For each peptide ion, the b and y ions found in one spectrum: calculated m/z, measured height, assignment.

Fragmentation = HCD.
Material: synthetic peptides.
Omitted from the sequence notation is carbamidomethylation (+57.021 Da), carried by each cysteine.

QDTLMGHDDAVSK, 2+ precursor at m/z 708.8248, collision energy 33
147.113	525	y1+
234.145	999	y2+
333.213	226	y3+
542.722	118	b10++
1084.436	510	b10+
1183.505	223	b11+

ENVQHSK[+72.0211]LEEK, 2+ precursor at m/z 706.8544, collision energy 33
147.113	443	y1+
244.093	710	b2+
276.155	430	y2+
343.161	210	b3+
348.159	225	b6++
405.198	155	y3+
471.748	196	y7++
518.282	235	y4+
535.777	30	y8++
585.312	189	y9++
608.279	159	b5+
642.333	165	y10++
695.311	111	b6+
718.398	240	y5+
805.430	741	y6+
895.427	206	b7+
942.489	999	y7+
1008.511	277	b8+
1070.548	308	y8+
1137.553	255	b9+
1169.616	105	y9+
1266.596	133	b10+

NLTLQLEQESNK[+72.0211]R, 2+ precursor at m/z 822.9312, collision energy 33
175.119	738	y1+
228.134	449	b2+
329.182	248	b3+
375.235	111	y2+
442.266	60	b4+
489.278	91	y3+
570.325	65	b5+
576.310	359	y4+
602.302	89	y9++
683.409	54	b6+
705.353	241	y5+
833.411	489	y6+
962.454	911	y7+
1075.538	999	y8+
1203.596	827	y9+
1316.680	540	y10+
1417.728	406	y11+

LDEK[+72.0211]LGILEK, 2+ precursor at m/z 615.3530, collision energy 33
147.113	319	y1+
229.118	602	b2+
276.155	286	y2+
358.161	104	b3+
389.239	524	y3+
436.776	81	y7++
502.324	140	y4+
558.277	179	b4+
558.811	17	y9++
559.345	999	y5+
671.361	22	b5+
672.429	920	y6+
728.383	88	b6+
841.467	53	b7+
872.545	410	y7+
954.551	13	b8+
1001.588	428	y8+
1116.615	618	y9+

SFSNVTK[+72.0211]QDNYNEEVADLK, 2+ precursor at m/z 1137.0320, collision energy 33
147.113	655	y1+
235.108	681	b2+
260.197	764	y2+
375.224	370	y3+
436.183	309	b4+
446.261	999	y4+
535.251	508	b5+
545.329	424	y5+
674.372	451	y6+
1437.649	349	y12+